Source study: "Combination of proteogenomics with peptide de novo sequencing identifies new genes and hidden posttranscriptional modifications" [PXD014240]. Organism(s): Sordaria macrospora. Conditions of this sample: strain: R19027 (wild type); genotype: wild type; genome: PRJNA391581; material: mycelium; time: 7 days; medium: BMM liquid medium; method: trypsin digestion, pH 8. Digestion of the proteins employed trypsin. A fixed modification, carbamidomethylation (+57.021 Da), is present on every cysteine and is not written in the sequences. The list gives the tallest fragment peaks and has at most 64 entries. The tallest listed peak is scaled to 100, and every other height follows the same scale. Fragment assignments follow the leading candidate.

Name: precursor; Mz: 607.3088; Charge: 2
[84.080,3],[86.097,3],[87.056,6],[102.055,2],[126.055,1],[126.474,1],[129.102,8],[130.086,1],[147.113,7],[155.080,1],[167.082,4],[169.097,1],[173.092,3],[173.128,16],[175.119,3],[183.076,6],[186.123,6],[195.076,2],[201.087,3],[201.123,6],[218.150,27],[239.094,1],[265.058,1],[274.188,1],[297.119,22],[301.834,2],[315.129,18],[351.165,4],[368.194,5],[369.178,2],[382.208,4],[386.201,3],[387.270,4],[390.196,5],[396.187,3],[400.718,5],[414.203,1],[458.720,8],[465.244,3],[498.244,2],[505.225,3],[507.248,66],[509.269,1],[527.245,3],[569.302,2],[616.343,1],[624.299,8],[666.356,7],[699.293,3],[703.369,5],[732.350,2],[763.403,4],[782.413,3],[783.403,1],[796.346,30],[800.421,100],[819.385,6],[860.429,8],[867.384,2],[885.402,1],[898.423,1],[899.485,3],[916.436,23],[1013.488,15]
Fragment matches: 175.119 [y1]; 274.188 [y2]; 387.270 [y3]; 616.343 [y5]; 703.369 [y6]; 800.421 [y7]; 400.718 [y7^2]; 899.485 [y8]; 201.087 [b2]; 315.129 [b3]; 414.203 [b4]; 782.413 [y7-H2O]; 783.403 [y7-NH3]; 183.076 [b2-H2O]; 297.119 [b3-H2O]; 396.187 [b4-H2O]; 102.055 [a1]; 173.092 [a2]; 386.201 [a4]; 382.208 [int. ANVP]; 527.245 [int. PSNDI]; 86.097 [immonium L/I]; 87.056 [immonium N]
Match: EANVPSNDIVR
P(correct): 90%
Molecular formula: C50H84N16O19
Share of listed intensity explained: 41%
Bonds covered: 8 of 10
Neutral mass: 1212.603 Da
Residues the ladder does not order: E1-A2, N7-D8